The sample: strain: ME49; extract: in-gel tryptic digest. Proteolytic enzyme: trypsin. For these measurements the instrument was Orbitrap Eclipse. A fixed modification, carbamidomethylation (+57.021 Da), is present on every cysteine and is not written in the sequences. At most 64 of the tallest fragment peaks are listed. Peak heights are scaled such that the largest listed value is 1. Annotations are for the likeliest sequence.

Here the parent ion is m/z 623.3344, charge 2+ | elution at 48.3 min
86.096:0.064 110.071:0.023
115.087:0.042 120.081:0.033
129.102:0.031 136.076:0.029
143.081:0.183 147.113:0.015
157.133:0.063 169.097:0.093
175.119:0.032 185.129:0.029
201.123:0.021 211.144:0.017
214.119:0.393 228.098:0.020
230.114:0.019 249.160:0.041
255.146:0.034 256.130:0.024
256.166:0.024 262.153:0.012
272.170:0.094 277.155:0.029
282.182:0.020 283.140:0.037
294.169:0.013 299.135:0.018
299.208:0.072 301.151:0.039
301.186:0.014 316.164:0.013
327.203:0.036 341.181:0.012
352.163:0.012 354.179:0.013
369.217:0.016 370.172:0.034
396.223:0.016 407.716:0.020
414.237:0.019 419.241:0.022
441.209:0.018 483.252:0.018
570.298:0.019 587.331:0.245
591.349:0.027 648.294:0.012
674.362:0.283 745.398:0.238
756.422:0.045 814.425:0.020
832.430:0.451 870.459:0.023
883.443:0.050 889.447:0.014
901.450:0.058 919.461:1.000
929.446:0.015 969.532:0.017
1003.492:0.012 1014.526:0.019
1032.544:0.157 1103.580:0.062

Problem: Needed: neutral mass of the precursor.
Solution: 1244.654 Da, i.e. (m/z − 1.00728) × 2.

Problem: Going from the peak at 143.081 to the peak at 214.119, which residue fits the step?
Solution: The separation is 71.038, consistent with alanine (A) at residue mass 71.037.

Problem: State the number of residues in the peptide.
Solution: It contains 13 residues.

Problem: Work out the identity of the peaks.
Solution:
y1: 175.119
y2: 272.170
y3: 419.241
y5: 587.331
y6: 674.362
y7: 745.398
y8: 832.430
y9: 919.461
y10: 1032.544
y11: 1103.580
b2: 143.081
b3: 214.119
b4: 327.203
b5: 414.237
y2-NH3: 255.146
y5-NH3: 570.298
y8-H2O: 814.425
y8-H2O^2: 407.716
y9-H2O: 901.450
y10-H2O: 1014.526
b5-H2O: 396.223
b6-H2O: 483.252
a2: 115.087
a4: 299.208
int(AL-CO): 157.133
int(PA): 169.097
int(AL): 185.129
int(LS): 201.123
int(ASP): 256.130
int(AAL): 256.166
int(PAF): 316.164
L/I immonium: 86.096
F immonium: 120.081

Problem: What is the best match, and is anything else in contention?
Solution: AAALSSASPAFPR (0.99)

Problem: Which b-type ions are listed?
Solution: b2, b3, b4 and b5.